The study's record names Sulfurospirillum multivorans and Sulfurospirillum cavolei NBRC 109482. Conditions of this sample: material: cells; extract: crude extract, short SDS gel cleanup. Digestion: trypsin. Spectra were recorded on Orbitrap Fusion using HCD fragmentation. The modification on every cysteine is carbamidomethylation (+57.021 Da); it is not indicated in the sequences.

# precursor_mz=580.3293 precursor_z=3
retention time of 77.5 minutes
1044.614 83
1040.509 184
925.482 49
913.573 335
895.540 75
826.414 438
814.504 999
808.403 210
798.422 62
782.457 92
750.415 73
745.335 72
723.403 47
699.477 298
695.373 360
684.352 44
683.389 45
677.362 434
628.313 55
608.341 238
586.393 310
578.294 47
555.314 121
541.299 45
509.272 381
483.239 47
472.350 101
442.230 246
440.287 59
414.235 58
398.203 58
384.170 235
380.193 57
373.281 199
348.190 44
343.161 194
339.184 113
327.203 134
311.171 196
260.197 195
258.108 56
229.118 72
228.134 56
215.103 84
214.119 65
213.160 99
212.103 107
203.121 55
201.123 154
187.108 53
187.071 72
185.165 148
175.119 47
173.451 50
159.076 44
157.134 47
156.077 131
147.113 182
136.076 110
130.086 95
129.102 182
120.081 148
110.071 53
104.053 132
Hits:
1) VPTPNVSMVDLNVLLK	highly likely
2) PVTPNVSMVDLNVLLK	less likely
The peaks leave doubt about the order of one residue pair.
Molecular formula: C78H135N19O23S
Error: -2.2 ppm
Intensity explained: 78%
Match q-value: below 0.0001
Protein match: Glyceraldehyde-3-phosphate dehydrogenase (gapA, A0AA86AL51)
Residues: 234-249
Neutral mass: 1737.966 Da
Order taken from the database: V1-N5
What each peak is (best match): 104.053: imm(M), 129.102: y(1)-H2O+, 130.086: y(1)-NH3+, 147.113: y(1)+, 185.165: internal VL-CO, 187.108: internal VS, 201.123: internal DL-CO, 212.103: internal PN, 213.160: internal VL, 214.119: internal NV, 215.103: internal VD, 228.134: internal LN, 229.118: internal DL, 260.197: y(2)+, 311.171: internal PNV, 327.203: internal LNV, 343.161: internal DLN, 373.281: y(3)+, 398.203: internal PNVS, 440.287: internal LNVL, 442.230: internal VDLN, 472.350: y(4)+, 509.272: b(5)+, 586.393: y(5)+, 608.341: b(6)+, 628.313: internal PNVSMV, 677.362: b(7)-H2O+, 695.373: b(7)+, 699.477: y(6)+, 798.422: a(8)+, 808.403: b(8)-H2O+, 814.504: y(7)+, 826.414: b(8)+, 913.573: y(8)+, 925.482: b(9)+, 1040.509: b(10)+, 1044.614: y(9)+